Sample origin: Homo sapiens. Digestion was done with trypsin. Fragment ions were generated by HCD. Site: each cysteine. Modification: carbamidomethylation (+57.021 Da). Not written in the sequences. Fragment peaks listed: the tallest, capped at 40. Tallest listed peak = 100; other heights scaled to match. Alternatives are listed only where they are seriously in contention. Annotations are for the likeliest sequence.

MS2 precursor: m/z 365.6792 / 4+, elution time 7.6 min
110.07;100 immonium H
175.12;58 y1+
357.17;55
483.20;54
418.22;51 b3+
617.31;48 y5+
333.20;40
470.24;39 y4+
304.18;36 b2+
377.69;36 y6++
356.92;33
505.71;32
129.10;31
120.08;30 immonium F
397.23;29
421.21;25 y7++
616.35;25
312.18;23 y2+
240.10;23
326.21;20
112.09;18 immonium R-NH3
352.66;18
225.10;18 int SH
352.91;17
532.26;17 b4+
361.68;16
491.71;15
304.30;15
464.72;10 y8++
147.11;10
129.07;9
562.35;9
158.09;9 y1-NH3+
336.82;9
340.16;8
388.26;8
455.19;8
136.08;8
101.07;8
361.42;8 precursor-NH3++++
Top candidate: RFNNSSHFSAHR
Reliability: 90%
Theoretical neutral mass: 1458.6865 Da | Precursor error: +0.8 ppm | Cleavages seen: 9 of 11